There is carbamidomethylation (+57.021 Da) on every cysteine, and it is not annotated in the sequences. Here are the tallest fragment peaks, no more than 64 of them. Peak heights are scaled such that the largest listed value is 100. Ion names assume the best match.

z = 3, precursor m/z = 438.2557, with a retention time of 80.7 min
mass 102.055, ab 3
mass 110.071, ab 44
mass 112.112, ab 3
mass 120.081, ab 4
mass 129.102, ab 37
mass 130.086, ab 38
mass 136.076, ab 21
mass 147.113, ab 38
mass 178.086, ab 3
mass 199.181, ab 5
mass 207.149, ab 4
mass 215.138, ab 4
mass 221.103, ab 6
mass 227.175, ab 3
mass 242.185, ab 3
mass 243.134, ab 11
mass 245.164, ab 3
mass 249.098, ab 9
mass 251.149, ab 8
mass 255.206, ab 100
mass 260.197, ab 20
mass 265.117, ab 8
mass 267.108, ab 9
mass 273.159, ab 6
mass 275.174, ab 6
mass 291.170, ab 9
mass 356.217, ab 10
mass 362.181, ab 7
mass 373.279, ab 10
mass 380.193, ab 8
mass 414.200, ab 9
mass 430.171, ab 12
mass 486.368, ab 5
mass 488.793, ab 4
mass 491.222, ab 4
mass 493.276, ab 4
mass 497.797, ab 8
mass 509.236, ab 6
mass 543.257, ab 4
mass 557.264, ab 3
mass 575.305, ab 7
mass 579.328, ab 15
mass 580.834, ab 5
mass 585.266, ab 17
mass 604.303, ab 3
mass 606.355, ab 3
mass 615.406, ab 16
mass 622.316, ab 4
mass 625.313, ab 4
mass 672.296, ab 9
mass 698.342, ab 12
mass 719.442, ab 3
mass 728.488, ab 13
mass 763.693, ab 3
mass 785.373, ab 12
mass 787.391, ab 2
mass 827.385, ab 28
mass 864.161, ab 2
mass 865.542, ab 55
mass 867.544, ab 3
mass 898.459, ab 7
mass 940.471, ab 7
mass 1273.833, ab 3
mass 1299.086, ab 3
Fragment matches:
147.113	y1
260.197	y2
373.279	y3
486.368	y4
615.406	y5
728.488	y6
865.542	y7
497.797	y8++
579.328	y9++
585.266	b4
698.342	b5
827.385	b6
414.200	b6++
940.471	b7
129.102	y1-H2O
130.086	y1-NH3
242.185	y2-H2O
488.793	y8-H2O++
291.170	a2
199.181	internal-IL-CO
215.138	internal-LE-CO
227.175	internal-IL
243.134	internal-LE
249.098	internal-EH-H2O
251.149	internal-HL
267.108	internal-EH
356.217	internal-LEI
362.181	internal-EHL-H2O
380.193	internal-EHL
430.171	internal-YEH
493.276	internal-HLEI
509.236	internal-EHLE
543.257	internal-YEHL
102.055	imm E
110.071	imm H
136.076	imm Y
First choice: [Acetyl]-LYEHLEILLK (0.90)
Mods: acetylation on the N-terminus; Precursor error: +1.1 ppm; Matched intensity: 70%; Protein: Male fertility factor kl5 (kl-5, Q5LJN5); Residues: 1647-1656; Order taken from the database: none

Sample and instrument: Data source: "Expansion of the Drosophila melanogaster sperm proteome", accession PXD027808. The specimen is from Drosophila melanogaster. Recorded for this sample: strain: w1118; material: sperm from seminal vesicles; time: 7 days old; medium: cornmeal medium. Cleavage enzyme: trypsin. Instrument | Q Exactive.